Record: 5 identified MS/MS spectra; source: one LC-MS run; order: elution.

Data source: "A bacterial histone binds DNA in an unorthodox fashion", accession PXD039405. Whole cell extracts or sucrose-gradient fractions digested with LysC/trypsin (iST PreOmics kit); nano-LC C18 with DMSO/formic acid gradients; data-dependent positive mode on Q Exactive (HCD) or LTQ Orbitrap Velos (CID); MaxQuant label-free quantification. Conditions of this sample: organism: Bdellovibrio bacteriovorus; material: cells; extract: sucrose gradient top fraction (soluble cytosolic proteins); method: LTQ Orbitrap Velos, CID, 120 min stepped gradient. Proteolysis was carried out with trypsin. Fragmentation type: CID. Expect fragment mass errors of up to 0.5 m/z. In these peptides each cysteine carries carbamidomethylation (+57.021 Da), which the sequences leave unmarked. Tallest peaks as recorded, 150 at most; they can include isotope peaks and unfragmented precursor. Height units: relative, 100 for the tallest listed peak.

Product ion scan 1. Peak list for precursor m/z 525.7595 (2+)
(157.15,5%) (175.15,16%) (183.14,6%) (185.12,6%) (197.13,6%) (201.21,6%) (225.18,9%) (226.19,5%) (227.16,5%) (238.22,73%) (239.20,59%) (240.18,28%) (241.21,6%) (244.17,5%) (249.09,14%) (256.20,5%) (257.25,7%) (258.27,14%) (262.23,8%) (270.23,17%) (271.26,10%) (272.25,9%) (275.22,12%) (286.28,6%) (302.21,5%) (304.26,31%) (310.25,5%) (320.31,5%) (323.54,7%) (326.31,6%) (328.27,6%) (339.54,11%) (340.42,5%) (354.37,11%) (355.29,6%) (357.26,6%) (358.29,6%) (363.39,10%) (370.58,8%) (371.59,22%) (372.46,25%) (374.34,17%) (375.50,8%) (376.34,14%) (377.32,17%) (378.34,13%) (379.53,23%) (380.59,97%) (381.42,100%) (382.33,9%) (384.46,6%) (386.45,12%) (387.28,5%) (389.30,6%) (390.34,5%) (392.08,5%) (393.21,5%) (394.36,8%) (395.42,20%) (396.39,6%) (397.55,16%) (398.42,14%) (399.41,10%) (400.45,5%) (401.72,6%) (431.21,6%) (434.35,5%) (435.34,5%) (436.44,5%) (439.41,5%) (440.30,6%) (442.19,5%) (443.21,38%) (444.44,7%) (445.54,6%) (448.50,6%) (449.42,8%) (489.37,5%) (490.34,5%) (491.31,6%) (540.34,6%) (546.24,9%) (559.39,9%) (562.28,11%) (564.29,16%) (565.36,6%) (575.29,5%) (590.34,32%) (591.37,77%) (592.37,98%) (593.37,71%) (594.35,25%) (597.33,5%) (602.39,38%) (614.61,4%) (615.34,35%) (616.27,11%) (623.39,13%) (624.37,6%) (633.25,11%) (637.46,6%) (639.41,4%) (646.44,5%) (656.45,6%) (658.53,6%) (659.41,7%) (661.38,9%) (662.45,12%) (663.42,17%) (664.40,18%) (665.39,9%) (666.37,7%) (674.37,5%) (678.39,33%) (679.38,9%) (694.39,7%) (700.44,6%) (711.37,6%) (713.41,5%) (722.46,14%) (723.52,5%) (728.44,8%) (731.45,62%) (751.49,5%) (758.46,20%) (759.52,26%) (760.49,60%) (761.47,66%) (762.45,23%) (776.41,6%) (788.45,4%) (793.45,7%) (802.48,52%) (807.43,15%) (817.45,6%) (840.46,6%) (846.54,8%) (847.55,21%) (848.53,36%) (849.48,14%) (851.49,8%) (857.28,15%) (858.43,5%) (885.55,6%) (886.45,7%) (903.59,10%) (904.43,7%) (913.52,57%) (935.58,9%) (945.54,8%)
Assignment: M[+15.9949]TAEDLVQK, 90%
Backbone bonds with an ion: 7 of 8 | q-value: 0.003
Ions assigned:
  249.09 b2+
  275.22 y2+
  320.31 b3+
  374.34 y3+
  431.21 b4-H2O+
  546.24 b5-H2O+
  564.29 b5+
  565.36 b5+ isotope
  602.39 y5+
  659.41 b6-H2O+
  713.41 y6-H2O+
  731.45 y6+
  758.46 b7-H2O+
  776.41 b7+
  802.48 y7+
  885.55 y8-H2O+
  903.59 y8+

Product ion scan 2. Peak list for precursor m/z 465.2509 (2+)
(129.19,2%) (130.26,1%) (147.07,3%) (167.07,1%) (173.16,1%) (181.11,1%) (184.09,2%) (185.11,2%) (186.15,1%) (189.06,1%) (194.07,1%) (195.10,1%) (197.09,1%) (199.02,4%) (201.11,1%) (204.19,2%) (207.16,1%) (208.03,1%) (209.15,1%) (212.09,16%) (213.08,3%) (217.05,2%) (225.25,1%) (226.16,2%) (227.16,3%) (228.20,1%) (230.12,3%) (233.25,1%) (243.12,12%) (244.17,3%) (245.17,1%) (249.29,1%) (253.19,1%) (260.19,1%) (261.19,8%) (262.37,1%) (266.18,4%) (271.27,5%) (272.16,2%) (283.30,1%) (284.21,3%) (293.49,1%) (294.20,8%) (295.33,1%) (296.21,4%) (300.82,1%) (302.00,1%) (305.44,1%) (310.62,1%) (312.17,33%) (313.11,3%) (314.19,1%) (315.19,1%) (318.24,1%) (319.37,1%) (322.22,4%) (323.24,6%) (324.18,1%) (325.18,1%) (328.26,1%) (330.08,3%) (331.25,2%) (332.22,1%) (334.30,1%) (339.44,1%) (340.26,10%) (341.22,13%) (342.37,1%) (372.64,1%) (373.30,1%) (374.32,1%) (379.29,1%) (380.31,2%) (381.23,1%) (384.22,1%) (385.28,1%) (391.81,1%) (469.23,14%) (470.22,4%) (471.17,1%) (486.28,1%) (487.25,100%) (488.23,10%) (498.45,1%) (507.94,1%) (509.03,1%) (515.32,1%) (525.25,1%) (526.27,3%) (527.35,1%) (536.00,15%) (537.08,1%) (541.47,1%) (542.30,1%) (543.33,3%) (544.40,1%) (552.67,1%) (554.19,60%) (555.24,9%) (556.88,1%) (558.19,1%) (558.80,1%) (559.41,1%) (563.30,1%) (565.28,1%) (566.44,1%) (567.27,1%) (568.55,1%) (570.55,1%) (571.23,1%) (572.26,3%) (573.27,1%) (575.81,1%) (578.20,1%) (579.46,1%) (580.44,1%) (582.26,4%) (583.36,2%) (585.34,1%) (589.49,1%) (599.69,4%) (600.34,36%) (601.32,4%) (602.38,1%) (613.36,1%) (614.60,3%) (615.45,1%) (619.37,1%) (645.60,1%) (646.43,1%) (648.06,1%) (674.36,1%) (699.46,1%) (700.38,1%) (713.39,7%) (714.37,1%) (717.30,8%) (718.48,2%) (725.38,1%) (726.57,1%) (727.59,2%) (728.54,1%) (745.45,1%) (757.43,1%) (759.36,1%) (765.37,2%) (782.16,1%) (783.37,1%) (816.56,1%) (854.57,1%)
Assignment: ESILEPNK, 99%
Backbone bonds with an ion: 6 of 7 | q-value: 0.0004
Ions assigned:
  147.07 y1+
  199.02 b2-H2O+
  217.05 b2+
  243.12 y2-H2O+
  261.19 y2+
  312.17 b3-H2O+
  330.08 b3+
  340.26 y3-H2O+
  341.22 y3-NH3+
  469.23 y4-H2O+
  487.25 y4+
  488.23 y4+ isotope
  554.19 b5-H2O+
  555.24 b5-H2O+ isotope
  572.26 b5+
  573.27 b5+ isotope
  582.26 y5-H2O+
  583.36 y5-H2O+ isotope
  600.34 y5+
  601.32 y5+ isotope
  713.39 y6+
  714.37 y6+ isotope

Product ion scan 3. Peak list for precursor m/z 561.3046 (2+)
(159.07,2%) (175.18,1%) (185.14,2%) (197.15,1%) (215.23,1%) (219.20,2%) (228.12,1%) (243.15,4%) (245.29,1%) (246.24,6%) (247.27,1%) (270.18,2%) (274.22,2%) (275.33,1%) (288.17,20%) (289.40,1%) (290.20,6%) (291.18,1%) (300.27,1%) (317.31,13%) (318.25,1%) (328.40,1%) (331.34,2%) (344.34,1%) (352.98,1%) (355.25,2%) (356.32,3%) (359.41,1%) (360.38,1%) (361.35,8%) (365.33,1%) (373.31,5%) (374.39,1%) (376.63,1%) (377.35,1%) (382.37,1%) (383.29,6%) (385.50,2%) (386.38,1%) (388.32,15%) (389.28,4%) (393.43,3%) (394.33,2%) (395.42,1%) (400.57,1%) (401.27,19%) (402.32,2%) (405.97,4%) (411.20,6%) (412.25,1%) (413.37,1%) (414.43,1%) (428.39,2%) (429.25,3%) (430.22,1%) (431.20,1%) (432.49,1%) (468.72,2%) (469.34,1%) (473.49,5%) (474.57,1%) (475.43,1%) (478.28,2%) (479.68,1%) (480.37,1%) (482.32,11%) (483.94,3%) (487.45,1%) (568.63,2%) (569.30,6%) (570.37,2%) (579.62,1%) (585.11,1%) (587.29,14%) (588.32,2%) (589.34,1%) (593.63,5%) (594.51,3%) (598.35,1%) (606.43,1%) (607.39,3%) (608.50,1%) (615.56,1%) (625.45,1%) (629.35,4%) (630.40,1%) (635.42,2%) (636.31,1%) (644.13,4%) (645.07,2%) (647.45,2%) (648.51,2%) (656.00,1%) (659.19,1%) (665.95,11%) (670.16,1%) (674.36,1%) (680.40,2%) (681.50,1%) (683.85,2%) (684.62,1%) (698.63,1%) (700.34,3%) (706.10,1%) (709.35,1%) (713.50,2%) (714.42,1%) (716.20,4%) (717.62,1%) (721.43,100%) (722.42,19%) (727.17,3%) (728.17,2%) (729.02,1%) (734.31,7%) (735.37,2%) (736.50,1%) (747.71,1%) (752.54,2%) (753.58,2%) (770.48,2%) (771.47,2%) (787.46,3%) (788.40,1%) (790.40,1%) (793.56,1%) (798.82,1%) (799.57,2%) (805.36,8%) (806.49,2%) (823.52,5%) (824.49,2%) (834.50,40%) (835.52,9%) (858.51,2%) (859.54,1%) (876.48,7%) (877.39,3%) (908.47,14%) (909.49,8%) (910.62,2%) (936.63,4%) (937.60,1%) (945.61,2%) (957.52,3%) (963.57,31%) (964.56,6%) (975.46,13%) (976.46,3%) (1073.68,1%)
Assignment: SAELWFAAVK, 99%
Backbone bonds with an ion: 8 of 9 | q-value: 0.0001
Ions assigned:
  246.24 y2+
  288.17 b3+
  317.31 y3+
  361.35 y6++
  373.31 a4+
  383.29 b4-H2O+
  388.32 y4+
  389.28 y4+ isotope
  401.27 b4+
  402.32 b4+ isotope
  482.32 y8++
  569.30 b5-H2O+
  570.37 b5-H2O+ isotope
  587.29 b5+
  588.32 b5+ isotope
  721.43 y6+
  722.42 y6+ isotope
  734.31 b6+
  735.37 b6+ isotope
  787.46 b7-H2O+
  788.40 b7-H2O+ isotope
  805.36 b7+
  806.49 b7+ isotope
  834.50 y7+
  835.52 y7+ isotope
  858.51 b8-H2O+
  859.54 b8-H2O+ isotope
  876.48 b8+
  877.39 b8+ isotope
  957.52 b9-H2O+
  963.57 y8+
  964.56 y8+ isotope
  975.46 b9+
  976.46 b9+ isotope

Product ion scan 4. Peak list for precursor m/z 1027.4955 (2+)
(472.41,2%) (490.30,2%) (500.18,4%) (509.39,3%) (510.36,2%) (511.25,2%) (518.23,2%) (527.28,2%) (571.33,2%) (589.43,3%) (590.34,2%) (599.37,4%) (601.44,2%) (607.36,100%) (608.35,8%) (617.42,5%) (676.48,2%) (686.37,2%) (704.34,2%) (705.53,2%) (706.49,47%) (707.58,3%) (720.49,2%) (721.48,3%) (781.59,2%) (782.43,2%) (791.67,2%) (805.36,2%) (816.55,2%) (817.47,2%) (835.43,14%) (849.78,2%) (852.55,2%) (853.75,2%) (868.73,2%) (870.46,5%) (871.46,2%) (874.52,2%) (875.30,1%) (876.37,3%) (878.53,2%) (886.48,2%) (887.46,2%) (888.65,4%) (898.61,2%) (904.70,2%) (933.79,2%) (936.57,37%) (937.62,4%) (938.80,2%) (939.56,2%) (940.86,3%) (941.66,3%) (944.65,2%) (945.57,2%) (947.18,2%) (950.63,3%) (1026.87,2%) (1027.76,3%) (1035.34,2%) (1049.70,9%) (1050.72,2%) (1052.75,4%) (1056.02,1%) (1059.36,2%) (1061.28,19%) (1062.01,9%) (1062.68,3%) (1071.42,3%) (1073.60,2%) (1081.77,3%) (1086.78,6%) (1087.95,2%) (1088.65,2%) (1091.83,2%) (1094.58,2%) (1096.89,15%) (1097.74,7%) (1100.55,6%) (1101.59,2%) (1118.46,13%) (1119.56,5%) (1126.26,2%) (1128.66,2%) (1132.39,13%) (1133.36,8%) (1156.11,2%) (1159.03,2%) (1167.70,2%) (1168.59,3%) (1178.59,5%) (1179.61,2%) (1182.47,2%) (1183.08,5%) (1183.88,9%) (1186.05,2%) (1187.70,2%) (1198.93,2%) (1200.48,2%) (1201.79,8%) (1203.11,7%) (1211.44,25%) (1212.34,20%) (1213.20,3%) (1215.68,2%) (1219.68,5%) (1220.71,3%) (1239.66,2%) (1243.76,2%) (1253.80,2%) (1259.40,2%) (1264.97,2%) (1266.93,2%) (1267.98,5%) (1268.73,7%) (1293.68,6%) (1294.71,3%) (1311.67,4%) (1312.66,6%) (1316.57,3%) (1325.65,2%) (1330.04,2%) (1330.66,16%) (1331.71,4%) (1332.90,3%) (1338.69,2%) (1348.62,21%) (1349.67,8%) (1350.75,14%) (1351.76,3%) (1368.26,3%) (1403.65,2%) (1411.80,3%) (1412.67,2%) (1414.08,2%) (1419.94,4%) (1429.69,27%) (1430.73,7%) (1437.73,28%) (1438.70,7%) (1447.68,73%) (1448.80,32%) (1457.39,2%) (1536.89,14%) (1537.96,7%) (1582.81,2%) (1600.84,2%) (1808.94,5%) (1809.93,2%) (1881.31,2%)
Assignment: DGMTIVSGDEITEVPTYAR, 99%
Backbone bonds with an ion: 11 of 18 | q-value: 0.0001
Ions assigned:
  500.18 b5-H2O+
  599.37 b6-H2O+
  607.36 y5+
  608.35 y5+ isotope
  617.42 b6+
  706.49 y6+
  707.58 y6+ isotope
  817.47 y7-H2O+
  835.43 y7+
  876.37 b9+
  936.57 y8+
  937.62 y8+ isotope
  1049.70 y9+
  1050.72 y9+ isotope
  1100.55 b11-H2O+
  1101.59 b11-H2O+ isotope
  1118.46 b11+
  1119.56 b11+ isotope
  1178.59 y10+
  1179.61 y10+ isotope
  1219.68 b12+
  1220.71 b12+ isotope
  1293.68 y11+
  1294.71 y11+ isotope
  1330.66 b13-H2O+
  1331.71 b13-H2O+ isotope
  1348.62 b13+
  1349.67 b13+ isotope
  1350.75 y12+
  1351.76 y12+ isotope
  1429.69 b14-H2O+
  1430.73 b14-H2O+ isotope
  1437.73 y13+
  1438.70 y13+ isotope
  1447.68 b14+
  1448.80 b14+ isotope
  1536.89 y14+
  1537.96 y14+ isotope
  1808.94 b17+
  1809.93 b17+ isotope

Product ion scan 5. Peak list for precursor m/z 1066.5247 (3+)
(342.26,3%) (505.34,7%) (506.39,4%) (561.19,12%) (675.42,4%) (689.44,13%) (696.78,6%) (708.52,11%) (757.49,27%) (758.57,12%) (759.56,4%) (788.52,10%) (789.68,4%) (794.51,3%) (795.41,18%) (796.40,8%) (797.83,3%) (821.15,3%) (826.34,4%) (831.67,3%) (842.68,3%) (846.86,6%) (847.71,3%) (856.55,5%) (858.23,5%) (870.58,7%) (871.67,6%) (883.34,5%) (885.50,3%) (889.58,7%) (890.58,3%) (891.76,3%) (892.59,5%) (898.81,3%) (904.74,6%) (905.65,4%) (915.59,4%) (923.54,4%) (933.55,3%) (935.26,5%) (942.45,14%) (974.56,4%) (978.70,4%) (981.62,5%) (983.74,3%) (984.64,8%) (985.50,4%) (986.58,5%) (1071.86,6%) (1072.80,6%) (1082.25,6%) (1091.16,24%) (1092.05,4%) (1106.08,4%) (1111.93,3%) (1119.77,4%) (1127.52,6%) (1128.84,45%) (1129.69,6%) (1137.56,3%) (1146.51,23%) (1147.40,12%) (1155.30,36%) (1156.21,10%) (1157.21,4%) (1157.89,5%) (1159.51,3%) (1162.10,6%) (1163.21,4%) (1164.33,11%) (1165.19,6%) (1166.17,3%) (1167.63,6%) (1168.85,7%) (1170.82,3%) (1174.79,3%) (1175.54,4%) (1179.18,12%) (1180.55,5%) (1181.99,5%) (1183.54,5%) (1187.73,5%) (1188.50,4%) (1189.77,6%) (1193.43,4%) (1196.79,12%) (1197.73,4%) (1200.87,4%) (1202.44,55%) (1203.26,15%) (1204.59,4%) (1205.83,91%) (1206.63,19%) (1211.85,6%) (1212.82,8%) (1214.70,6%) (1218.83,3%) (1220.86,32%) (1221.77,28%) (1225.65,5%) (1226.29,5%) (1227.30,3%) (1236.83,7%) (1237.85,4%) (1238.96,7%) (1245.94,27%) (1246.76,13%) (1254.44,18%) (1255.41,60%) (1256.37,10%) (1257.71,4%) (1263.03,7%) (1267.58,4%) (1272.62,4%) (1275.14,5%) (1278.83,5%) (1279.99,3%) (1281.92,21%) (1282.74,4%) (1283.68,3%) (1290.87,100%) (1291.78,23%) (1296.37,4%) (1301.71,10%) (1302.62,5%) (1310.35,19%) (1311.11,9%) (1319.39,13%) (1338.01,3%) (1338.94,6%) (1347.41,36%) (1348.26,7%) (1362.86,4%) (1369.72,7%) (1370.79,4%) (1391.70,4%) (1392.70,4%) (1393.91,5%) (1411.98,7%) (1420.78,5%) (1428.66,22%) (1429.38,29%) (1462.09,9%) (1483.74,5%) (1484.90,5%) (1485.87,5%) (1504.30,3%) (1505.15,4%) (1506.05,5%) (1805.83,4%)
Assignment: DLIYIAVTQEDEDSNVHSLLFSFPTTDK, 99%
Backbone bonds with an ion: 13 of 27 | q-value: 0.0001
Ions assigned:
  342.26 b3+
  505.34 b4+
  561.19 y5+
  689.44 b6+
  708.52 y6+
  788.52 b7+
  789.68 b7+ isotope
  795.41 y7+
  796.40 y7+ isotope
  889.58 b8+
  890.58 b8+ isotope
  942.45 y8+
  1091.16 y19++
  1128.84 b20++
  1146.51 b10+
  1147.40 b10+ isotope
  1155.30 y20++
  1196.79 y21-H2O++
  1202.44 b21++
  1205.83 y21++
  1245.94 b22++
  1255.41 y22++ or y11+
  1290.87 y23++
  1310.35 b23-H2O++
  1319.39 b23++
  1347.41 y24++
  1428.66 y25++
  1805.83 b16+